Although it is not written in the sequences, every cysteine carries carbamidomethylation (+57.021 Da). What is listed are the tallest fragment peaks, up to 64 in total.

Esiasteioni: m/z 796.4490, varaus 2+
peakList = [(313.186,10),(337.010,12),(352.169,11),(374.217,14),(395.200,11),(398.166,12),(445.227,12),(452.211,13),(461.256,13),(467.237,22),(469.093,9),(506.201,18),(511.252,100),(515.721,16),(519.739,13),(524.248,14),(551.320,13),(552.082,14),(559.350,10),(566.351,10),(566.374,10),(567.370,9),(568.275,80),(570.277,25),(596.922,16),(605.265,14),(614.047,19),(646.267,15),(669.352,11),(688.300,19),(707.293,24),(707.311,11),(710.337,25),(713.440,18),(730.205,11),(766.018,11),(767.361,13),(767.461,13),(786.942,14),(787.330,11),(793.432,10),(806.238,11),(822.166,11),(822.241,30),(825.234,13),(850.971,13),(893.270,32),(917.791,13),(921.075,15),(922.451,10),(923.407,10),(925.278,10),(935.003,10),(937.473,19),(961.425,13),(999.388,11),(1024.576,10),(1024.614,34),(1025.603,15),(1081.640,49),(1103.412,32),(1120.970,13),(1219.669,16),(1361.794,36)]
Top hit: GGDPALGPSALVLAPTR
Probability: 90%
Monoisotopic mass: 1590.8730 Da; Precursor mass error: +6.6 ppm; Intensity explained: 25%; Source protein: RNA helicase (CHLRE_06g291150v5, A0A2K3DQE6); Protein positions: 328-344; Observed mass: 1590.883 Da; Residues the ladder does not order: G1-A5, P8-A14, P15-R17
Annotated peaks:
1024.614	y10
1081.640	y11
398.166	b5
511.252	b6
568.275	b7
1219.669	b14

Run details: Digest: trypsin. Spectrometer: Q Exactive.